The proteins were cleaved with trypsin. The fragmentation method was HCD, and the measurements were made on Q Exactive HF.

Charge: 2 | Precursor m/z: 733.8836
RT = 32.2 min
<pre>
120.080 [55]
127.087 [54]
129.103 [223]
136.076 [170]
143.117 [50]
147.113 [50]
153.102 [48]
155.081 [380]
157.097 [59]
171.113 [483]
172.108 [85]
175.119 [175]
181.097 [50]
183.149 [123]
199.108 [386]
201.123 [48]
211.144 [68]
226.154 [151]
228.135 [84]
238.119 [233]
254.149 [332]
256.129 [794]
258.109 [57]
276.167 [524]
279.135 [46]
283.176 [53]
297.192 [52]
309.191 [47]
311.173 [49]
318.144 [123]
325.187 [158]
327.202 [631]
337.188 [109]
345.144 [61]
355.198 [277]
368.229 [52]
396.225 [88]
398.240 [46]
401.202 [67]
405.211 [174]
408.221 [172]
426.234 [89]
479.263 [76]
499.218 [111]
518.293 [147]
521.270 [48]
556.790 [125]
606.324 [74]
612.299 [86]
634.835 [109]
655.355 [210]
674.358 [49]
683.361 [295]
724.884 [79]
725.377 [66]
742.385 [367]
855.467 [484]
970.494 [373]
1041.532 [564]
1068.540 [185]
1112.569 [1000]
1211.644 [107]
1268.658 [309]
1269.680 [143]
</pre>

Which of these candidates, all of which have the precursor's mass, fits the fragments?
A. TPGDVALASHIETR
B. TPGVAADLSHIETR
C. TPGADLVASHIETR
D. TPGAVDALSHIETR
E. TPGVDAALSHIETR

Option B.

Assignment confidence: firm
Fragment assignments:
y1+ 175.12
y2+ 276.17
y3+ 405.21
y4+ 518.29
y5+ 655.36
y6+ 742.39
y7+ 855.47
y8+ 970.49
y9+ 1041.53
y9++ 521.27
y10+ 1112.57
y10++ 556.79
y11+ 1211.64
y11++ 606.32
y12+ 1268.66
y12++ 634.84
y13++ 683.36
b2+ 199.11
b3+ 256.13
b4+ 355.20
b5+ 426.23
b7+ 612.30
b8+ 725.38
y13-H2O++ 674.36
b2-H2O+ 181.10
b3-H2O+ 238.12
b4-H2O+ 337.19
b5-H2O+ 408.22
b6-H2O+ 479.26
a2+ 171.11
a3+ 228.14
a4+ 327.20
a5+ 398.24
prec-H2O++ 724.88
internal-PG-CO 127.09
internal-GV-CO 129.10
internal-PG 155.08
internal-GV 157.10
internal-LS 201.12
internal-PGV 254.15
internal-AAD 258.11
internal-PGVA 325.19
internal-PGVAA 396.23